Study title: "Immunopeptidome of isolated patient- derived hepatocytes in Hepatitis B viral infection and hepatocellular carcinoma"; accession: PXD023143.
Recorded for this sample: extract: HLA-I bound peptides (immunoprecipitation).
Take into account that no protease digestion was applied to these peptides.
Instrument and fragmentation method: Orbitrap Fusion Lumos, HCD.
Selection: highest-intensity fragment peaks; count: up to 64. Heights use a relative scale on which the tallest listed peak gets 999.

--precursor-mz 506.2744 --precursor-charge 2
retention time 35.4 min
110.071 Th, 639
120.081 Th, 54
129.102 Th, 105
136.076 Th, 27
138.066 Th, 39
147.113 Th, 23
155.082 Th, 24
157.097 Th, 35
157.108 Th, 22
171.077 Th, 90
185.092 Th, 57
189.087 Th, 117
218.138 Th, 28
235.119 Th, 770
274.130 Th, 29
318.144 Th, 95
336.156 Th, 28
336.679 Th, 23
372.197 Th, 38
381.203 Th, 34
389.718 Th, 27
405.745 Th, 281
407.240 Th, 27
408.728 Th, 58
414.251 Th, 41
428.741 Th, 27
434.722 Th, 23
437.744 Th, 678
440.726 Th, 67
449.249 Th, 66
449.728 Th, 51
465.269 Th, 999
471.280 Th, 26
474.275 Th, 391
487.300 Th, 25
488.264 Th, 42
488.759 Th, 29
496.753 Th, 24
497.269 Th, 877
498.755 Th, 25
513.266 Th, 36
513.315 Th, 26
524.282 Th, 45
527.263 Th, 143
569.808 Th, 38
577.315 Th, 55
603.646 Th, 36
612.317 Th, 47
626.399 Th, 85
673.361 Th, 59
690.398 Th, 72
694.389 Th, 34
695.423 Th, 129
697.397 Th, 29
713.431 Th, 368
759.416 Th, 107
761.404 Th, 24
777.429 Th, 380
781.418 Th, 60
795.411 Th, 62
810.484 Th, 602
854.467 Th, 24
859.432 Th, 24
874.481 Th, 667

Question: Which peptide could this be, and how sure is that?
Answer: HPSIM[+15.9949]RAAL
Conf.: confident, 99%

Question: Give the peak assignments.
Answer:
  110.07 imm H
  157.10 internal-PS-CO
  185.09 internal-PS
  235.12 b2
  405.75 y8-CH4SO++
  428.74 y8-H2O++
  437.74 y8++
  440.73 b8++
  474.28 precursor-CH4SO++
  488.26 internal-IM[+15.9949]RA
  497.27 precursor-H2O++
  513.32 y5-CH4SO
  577.32 y5
  626.40 y6-CH4SO
  690.40 y6
  713.43 y7-CH4SO
  759.42 y7-H2O
  777.43 y7
  810.48 y8-CH4SO
  874.48 y8

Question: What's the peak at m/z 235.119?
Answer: The peak at m/z 235.119 is assigned to b2, which represents the first 2 residues (HP), charge 1+.